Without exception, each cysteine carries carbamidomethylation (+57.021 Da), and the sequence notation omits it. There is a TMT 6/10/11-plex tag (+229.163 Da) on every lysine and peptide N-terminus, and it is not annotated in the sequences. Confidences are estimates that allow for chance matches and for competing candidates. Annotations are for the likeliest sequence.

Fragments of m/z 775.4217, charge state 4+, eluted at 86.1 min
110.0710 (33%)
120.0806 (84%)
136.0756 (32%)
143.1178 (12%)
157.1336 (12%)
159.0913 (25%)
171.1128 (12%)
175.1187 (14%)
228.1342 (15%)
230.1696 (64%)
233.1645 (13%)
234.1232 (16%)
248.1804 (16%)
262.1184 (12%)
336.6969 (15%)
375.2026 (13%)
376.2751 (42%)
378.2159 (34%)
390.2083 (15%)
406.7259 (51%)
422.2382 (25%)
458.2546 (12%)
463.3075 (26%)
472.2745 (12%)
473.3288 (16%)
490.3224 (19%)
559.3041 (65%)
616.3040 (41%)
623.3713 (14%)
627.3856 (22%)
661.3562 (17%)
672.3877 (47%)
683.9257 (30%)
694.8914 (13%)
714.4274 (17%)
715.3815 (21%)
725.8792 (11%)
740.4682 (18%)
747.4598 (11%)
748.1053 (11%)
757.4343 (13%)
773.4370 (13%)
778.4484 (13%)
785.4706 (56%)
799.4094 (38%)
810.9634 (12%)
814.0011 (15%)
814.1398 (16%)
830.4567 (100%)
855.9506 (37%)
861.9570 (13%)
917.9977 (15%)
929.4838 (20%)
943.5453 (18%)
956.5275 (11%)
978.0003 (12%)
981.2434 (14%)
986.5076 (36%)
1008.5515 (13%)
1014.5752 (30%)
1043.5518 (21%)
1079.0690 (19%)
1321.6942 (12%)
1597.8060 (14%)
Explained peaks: 175.12 = y1, 390.21 = y4, 616.30 = y6, 1321.69 = y10, 661.36 = y10^2, 725.88 = y11^2, 1597.81 = y12, 799.41 = y12^2, 855.95 = y13^2, 929.48 = y14^2, 986.51 = y15^2, 458.25 = b3, 559.30 = b4, 672.39 = b5, 773.44 = b6, 830.46 = b7, 943.55 = b8, 1014.58 = b9, 956.53 = y7-NH3, 978.00 = y15-NH3^2, 143.12 = internal GL-CO, 171.11 = internal GL, 228.13 = internal LN, 234.12 = internal NF-CO, 262.12 = internal NF, 375.20 = internal LNF, 120.08 = immonium F, 230.17 = whole tag
Match: GGNTLTGLALNFIFENSFKPEAGSR 99%
Theoretical neutral mass: 3097.6602 Da; Intensity explained: 51%; Backbone bonds with an ion: 16 of 24; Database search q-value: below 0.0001; Protein's organism: Mus musculus; Neutral mass: 3097.658 Da; Order taken from the database: G1-N3, N16-K19, P20-E21, A22-S24

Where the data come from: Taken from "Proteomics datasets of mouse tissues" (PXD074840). The sample under study is from Mus musculus. Recorded for this sample: strain: C57BL/6N; sex: male and female mixed in TMT set. The digest was prepared with trypsin. Tandem mass spectra were obtained on Orbitrap Exploris 240 by means of HCD fragmentation.